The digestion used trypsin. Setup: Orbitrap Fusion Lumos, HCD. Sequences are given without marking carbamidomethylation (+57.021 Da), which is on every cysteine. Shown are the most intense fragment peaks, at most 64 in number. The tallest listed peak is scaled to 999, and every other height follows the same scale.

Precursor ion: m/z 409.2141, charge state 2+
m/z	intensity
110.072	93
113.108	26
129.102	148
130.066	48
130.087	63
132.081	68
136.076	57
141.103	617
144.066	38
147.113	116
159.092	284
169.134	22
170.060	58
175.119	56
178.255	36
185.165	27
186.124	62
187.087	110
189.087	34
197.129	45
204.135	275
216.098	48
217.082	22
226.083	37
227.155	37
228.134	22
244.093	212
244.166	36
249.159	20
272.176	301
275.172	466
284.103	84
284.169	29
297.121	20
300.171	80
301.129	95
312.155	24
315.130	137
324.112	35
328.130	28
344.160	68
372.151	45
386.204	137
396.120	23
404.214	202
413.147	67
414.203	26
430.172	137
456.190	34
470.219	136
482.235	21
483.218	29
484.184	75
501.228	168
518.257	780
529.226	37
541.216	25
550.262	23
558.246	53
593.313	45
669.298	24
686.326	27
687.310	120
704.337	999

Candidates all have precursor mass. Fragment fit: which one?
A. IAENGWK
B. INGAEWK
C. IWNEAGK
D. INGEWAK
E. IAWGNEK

Best fit: C
Matching the b and y ions to the spectrum gives 2 for A, 3 for B, 7 for C, 4 for D and 2 for E.

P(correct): 0.99
Fragment ions:
ion	m/z
y1+	147.113
y2+	204.135
y3+	275.172
y4+	404.214
y5+	518.257
y6+	704.337
b2+	300.171
y1-H2O+	129.102
y1-NH3+	130.087
y2-H2O+	186.124
y4-H2O+	386.204
y5-NH3+	501.228
y6-H2O+	686.326
y6-NH3+	687.310
y6-NH3++	344.160
a2+	272.176
internal NE-CO	216.098
internal NE-H2O	226.083
internal NE	244.093
internal NEA-H2O	297.121
internal WN	301.129
internal NEA	315.130
internal NEAG	372.151
internal WNE	430.172
imm W	159.092